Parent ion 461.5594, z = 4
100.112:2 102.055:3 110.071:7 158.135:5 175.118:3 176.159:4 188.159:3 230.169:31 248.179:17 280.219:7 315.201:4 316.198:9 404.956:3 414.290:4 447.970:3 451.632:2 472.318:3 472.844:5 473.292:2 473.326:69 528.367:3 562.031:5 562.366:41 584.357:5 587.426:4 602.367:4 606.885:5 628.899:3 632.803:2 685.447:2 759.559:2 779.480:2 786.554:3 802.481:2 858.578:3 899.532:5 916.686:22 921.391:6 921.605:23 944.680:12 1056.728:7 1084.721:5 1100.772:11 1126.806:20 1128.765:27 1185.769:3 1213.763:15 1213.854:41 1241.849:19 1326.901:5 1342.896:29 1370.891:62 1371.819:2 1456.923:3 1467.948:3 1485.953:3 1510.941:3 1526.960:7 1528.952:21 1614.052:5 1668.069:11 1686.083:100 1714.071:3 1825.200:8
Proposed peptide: [+229.1629]-K[+229.1629]K[+229.1629]PSIEPK[+229.1629] [secure, 99%]
Modifications: a TMT 6/10/11-plex tag on the N-terminus, a TMT 6/10/11-plex tag on K1, a TMT 6/10/11-plex tag on K2 and a TMT 6/10/11-plex tag on K8
Molecular formula: C74[13C]16H155N15[15N]4O20
Calculated monoisotopic mass: 1842.2114 Da
Cleavages seen: 7 of 7
Assigned peaks: 473.326 = y2 | 1370.891 = b6 | 1213.854 = a5 | 230.169 = tag ion | 1342.896 = a6 | 1128.765 = b4 | 916.686 = a2 | 1241.849 = b5 | 944.680 = b2 | 1100.772 = a4 | 899.532 = y6 | 584.357 = y3-H2O | 472.844 = b2++ | 602.367 = y3 | 587.426 = b1 | 628.899 = y7++ | 1467.948 = b7 | 102.055 = imm. E | 802.481 = y5

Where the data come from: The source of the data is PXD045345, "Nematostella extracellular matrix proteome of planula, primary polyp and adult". The biological material was derived from Nematostella vectensis. Recorded for this sample: material: decellularized mesoglea (extracellular matrix). The enzyme used for digestion was trypsin. Source instrument: Q Exactive.